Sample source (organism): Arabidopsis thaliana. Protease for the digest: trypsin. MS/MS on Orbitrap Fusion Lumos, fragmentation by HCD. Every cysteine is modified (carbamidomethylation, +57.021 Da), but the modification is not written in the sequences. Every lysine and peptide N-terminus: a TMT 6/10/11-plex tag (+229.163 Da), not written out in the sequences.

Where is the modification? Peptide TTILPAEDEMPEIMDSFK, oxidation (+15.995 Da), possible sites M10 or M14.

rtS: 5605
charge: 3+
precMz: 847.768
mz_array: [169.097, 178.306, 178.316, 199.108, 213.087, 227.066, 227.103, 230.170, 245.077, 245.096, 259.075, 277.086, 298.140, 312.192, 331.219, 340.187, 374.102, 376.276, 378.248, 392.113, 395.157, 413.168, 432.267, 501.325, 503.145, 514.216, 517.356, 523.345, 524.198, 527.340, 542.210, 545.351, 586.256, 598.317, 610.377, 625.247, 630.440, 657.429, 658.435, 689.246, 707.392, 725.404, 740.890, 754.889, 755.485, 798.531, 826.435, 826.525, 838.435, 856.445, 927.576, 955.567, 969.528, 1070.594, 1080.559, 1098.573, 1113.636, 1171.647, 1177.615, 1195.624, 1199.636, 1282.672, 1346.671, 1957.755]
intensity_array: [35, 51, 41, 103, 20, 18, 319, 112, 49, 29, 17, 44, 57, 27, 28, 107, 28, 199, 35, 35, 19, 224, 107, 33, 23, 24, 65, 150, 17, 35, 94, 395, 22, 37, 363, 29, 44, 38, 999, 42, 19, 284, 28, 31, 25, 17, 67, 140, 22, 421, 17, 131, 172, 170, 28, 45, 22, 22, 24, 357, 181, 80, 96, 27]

Evidence: y5 at 856.445, y6 at 969.528 and y8 at 1195.624. Fits M10. Does not fit M14. Modified at M10: TTILPAEDEM[Oxidation]PEIMDSFK.

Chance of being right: 0.99
Interpreted peaks:
169.10  internal PA
199.11  internal PE-CO
227.07  internal ED-H2O
227.10  internal PE
230.17  tag ion
245.08  internal ED
245.10  internal M[Oxidation]P
259.08  internal EM[Oxidation]-H2O
277.09  internal EM[Oxidation]
298.14  internal PAE
331.22  b1
340.19  internal PEI
374.10  internal DEM[Oxidation]-H2O
376.28  y1
392.11  internal DEM[Oxidation]
413.17  internal PAED
432.27  b2
517.36  a3
523.35  y2
527.34  b3-H2O
542.21  internal PAEDE
545.35  b3
586.26  internal PEIMD
598.32  y8^2+
610.38  y3
630.44  a4
658.44  b4
689.25  internal PAEDEM[Oxidation]
707.39  y4-H2O
725.40  y4
755.49  b5
798.53  a6
826.44  precursor-CH4SO^3+
826.53  b6
838.44  y5-H2O
856.45  y5
927.58  a7
955.57  b7
969.53  y6
1070.59  b8
1080.56  y7-H2O
1098.57  y7
1171.65  a9
1177.62  y8-H2O
1195.62  y8
1199.64  b9
1282.67  b10-CH4SO
1346.67  b10